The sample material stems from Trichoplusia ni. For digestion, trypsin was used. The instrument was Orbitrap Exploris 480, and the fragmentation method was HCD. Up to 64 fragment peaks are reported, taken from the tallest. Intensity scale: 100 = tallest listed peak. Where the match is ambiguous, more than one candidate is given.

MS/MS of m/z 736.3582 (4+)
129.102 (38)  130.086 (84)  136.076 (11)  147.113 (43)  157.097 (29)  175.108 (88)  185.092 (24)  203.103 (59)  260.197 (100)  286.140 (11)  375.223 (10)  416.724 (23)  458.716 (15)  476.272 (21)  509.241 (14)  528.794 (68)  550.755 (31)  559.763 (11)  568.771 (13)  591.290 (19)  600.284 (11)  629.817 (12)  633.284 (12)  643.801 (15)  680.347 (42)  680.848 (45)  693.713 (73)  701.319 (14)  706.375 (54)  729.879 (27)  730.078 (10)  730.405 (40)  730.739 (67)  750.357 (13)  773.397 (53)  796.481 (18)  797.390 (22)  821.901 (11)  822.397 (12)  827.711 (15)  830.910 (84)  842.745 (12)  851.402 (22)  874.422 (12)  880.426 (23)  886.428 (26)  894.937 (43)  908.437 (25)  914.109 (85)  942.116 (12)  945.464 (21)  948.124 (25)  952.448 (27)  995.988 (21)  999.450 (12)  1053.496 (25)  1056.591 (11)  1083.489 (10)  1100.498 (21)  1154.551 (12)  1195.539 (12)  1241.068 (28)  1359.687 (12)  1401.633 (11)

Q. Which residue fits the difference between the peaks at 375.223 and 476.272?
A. Measured gap 101.049 versus residue mass 101.048: a match to threonine (T).

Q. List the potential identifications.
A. {"TTTNNRYTTTQDSVTSDTRSHVTDIK": 0.99}

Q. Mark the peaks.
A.
ion	m/z
y(1)-H2O	129.102
y(1)-NH3	130.086
Imm-Y	136.076
y(1)	147.113
a(2)	175.108
b(2)-H2O	185.092
b(2)	203.103
y(2)	260.197
b(3)-H2O	286.140
y(3)	375.223
y(4)	476.272
y(9)++	528.794
b(10)-H2O++	568.771
y(11)++	629.817
y(12)++	680.347
y(12)++ isotope	680.848
y(13)++	729.879
y(14)++	773.397
y(15)-H2O++	821.901
y(15)-NH3++	822.397
y(15)++	830.910
b(7)	851.402
y(23)+++	880.426
y(16)-NH3++	886.428
y(16)++	894.937
y(24)+++	914.109
y(17)++	945.464
b(8)	952.448
y(18)++	995.988
b(9)	1053.496
b(10)	1154.551
y(12)	1359.687

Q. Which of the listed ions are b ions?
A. b2, b7, b8, b9 and b10.